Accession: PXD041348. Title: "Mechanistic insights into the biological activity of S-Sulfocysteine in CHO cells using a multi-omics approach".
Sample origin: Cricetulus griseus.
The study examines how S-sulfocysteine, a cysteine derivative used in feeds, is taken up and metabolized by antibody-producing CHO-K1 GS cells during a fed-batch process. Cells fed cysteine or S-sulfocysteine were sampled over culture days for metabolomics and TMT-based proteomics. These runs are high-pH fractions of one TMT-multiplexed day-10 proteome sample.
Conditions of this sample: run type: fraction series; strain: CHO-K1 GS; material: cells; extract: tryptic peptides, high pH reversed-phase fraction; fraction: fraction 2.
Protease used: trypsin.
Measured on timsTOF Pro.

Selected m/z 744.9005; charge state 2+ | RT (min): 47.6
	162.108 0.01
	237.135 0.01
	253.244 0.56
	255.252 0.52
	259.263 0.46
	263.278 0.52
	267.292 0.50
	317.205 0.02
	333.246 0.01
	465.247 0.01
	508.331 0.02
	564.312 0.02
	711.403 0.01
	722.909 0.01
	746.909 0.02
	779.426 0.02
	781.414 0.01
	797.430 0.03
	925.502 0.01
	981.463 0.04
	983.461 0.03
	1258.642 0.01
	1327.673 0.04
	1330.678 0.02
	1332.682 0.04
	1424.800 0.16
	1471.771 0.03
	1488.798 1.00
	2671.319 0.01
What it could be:
1. (tmtpro)-C(cam)VQSSDGK(tmtpro), probability 90%
Modified residues: a TMTpro tag on the N-terminus, carbamidomethylation on C1 and a TMTpro tag on K8
Molecular formula: C49[13C]14H107N13[15N]4O21S
Bonds covered: 4 of 7
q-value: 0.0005
Measured neutral mass: 1487.786 Da
Order not fixed by the main ion series: S4-D6, G7-K8
Fragment assignments:
* 1488.80 = precursor+
* 981.46 = b6+
* 797.43 = y5+
* 564.31 = b2+
* 779.43 = y5-H2O+
* 465.25 = b1+
* 925.50 = y6+